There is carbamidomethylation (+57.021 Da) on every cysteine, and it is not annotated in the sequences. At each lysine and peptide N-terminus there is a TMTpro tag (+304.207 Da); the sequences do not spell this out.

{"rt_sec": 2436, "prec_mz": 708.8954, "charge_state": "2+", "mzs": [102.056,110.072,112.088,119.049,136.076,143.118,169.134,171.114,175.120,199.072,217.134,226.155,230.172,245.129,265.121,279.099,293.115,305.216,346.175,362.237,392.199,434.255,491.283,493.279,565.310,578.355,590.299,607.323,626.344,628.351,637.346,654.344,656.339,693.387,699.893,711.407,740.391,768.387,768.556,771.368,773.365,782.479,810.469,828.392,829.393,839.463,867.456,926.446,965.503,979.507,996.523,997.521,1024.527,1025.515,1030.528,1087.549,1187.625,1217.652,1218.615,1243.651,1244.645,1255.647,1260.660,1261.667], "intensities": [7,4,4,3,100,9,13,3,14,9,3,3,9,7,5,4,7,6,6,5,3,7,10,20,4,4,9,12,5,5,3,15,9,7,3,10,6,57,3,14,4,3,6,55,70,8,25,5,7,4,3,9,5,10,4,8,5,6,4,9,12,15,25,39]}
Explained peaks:
  112.088 imm(R-NH3)
  175.120 y1
  245.129 y2-NH3
  305.216 whole tag
  346.175 y3-NH3
  590.299 y5-NH3
  607.323 y5
  693.387 b4-H2O
  699.893 precursor-H2O 2+
  711.407 b4
  782.479 a5
  810.469 b5
  965.503 y9
Possible identities:
1. FGTTVPFTSR (90%)
Elemental formula: C59[13C]7H102N14[15N]2O18
Calculated monoisotopic mass: 1415.7734 Da
Mass error: +2.0 ppm
Share of listed intensity explained: 12%
Cleavages seen: 4 of 9
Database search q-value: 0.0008
From protein: Protein PALS2 (Pals2, Q9JLB0)
Location: 379-388
Taxon: Mus musculus
Observed mass: 1415.776 Da
Residues whose order the peaks leave open: G2-T4, P6-S9

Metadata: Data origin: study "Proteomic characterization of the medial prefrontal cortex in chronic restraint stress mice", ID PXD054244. Sample origin: Mus musculus. Chronic restraint stress was used to model depression in mice, and proteins of the medial prefrontal cortex were compared between stressed and control mice by TMT-labelled quantitative proteomics. Differential proteins were analysed for functional enrichment, pointing to synaptic function, autophagy and Wnt2b/beta-catenin signalling. Sample details: material: medial prefrontal cortex. The enzyme used for digestion was trypsin. Which instrument? Orbitrap Fusion Lumos.